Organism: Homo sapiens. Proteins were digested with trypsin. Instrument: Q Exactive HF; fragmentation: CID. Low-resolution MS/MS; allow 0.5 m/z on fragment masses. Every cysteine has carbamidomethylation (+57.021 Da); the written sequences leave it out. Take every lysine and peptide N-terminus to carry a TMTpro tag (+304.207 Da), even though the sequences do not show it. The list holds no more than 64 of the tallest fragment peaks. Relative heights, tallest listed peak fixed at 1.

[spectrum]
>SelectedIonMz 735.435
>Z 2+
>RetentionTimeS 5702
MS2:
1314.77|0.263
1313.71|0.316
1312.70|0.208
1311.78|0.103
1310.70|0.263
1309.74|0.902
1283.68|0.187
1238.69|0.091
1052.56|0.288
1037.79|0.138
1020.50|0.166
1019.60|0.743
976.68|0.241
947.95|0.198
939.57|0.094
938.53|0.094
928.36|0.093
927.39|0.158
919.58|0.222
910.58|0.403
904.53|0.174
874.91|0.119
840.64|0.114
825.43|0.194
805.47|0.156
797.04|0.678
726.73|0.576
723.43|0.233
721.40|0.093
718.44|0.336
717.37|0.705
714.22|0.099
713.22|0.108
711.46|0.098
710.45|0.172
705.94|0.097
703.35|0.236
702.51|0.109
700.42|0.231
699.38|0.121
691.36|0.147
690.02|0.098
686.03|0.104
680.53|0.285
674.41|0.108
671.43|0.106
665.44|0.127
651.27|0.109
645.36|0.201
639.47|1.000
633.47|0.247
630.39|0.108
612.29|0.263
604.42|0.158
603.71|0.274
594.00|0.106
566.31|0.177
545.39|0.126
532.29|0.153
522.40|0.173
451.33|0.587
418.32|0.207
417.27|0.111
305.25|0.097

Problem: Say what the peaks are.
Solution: 451.33 [y1]; 566.31 [y2]; 665.44 [y3]; 825.43 [y4]; 938.53 [y5]; 1052.56 [y6]; 418.32 [b1]; 532.29 [b2]; 645.36 [b3]; 805.47 [b4]; 904.53 [b5]; 1019.60 [b6]; 726.73 [precursor-H2O++]; 1020.50 [b6 iso1]

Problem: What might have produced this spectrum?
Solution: LNLCVDK (secure, 99%)

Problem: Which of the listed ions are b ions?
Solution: b1, b2, b3, b4, b5 and b6.